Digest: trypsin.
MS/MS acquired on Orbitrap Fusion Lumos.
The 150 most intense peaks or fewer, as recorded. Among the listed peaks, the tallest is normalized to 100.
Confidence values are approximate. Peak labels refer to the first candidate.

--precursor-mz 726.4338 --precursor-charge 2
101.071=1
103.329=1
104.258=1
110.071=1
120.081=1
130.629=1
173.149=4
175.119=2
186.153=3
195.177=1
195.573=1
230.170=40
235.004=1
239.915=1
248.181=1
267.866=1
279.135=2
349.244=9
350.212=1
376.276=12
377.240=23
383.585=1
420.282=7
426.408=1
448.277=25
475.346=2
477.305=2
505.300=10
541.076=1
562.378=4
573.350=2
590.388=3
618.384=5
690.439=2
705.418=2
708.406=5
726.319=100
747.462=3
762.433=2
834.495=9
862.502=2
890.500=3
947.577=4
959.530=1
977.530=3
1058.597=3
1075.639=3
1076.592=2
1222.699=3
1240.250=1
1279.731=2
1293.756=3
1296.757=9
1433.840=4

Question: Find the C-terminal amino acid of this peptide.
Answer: It is lysine (K).

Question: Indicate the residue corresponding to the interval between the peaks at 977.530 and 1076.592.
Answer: Subtraction gives 99.062, which matches the residue mass of valine (V) (99.068).

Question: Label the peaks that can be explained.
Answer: 101.071: imm Q | 120.081: imm F | 230.170: cleaved tag | 349.244: a1 | 376.276: y1 | 377.240: b1 | 475.346: y2 | 477.305: a2 | 505.300: b2 | 562.378: y3 | 590.388: a3 | 618.384: b3 | 690.439: y4 | 705.418: b4 | 747.462: y5 | 762.433: b5 | 834.495: y6 | 862.502: a6 | 890.500: b6 | 947.577: y7 | 959.530: b7-H2O | 977.530: b7 | 1058.597: b8-H2O | 1075.639: y8 | 1076.592: b8

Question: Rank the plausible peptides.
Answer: [+229.1629]-FQLSGQSVK[+229.1629] [0.99]

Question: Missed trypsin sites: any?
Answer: No.